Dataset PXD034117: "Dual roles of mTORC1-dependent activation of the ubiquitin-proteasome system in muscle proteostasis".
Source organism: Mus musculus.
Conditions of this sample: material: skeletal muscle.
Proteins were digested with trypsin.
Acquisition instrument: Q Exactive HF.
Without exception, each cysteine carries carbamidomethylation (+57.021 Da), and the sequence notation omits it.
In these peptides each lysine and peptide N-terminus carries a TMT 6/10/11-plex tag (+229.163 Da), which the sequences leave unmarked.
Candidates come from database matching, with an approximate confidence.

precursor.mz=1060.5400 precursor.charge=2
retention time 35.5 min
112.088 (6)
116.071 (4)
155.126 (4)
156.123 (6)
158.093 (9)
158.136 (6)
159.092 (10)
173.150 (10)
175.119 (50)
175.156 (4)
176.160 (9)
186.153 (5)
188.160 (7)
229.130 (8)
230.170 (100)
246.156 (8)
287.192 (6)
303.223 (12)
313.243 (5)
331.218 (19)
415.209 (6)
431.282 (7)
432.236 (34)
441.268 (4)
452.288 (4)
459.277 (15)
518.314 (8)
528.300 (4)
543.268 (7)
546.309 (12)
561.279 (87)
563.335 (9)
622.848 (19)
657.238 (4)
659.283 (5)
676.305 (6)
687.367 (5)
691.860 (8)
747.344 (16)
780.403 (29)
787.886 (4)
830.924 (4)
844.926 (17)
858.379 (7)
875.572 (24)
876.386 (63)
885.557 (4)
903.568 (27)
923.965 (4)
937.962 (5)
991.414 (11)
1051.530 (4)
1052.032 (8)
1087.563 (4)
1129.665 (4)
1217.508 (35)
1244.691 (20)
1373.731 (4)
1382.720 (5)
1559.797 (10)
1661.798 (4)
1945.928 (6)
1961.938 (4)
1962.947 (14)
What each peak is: 230.170 = cleaved tag; 561.279 = y4; 876.386 = y7; 175.119 = y1; 1217.508 = y10; 432.236 = y3; 780.403 = b10^2+; 903.568 = b4; 875.572 = a4; 1244.691 = b7; 622.848 = b7^2+; 331.218 = b1; 844.926 = b11^2+; 747.344 = y6; 459.277 = b2; 546.309 = b3; 303.223 = a1; 991.414 = y8; 1559.797 = b10; 159.092 = immonium W; 158.093 = y1-NH3; 1052.032 = parent-NH3^2+; 246.156 = y2; 229.130 = y2-NH3; 518.314 = a3; 543.268 = y4-H2O; 858.379 = y7-H2O; 431.282 = a2; 112.088 = immonium R-NH3; 415.209 = y3-NH3; 676.305 = y5; 659.283 = y5-NH3; 687.367 = b8^2+; 937.962 = b12^2+; 885.557 = b4-H2O; 1373.731 = b8; 1129.665 = b6; 787.886 = y11^2+; 1661.798 = y12; 657.238 = internal-PEDEAD; 1051.530 = parent-H2O^2+; 528.300 = b3-H2O; 441.268 = b2-H2O
Top candidate: TQSKPEDEADEWAR
Reliability: 99%
Molecular formula: C85[13C]8H144N22[15N]2O32 | Calculated mass: 2119.0588 Da | Error: +3.2 ppm | Matched intensity: 85% | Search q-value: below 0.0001 | From protein: LIM domain-binding protein 3 (Ldb3, Q9JKS4) | Location: 249-262 | Protein's organism: Mus musculus | Neutral mass: 2119.065 Da | Residues the ladder does not order: P5-E6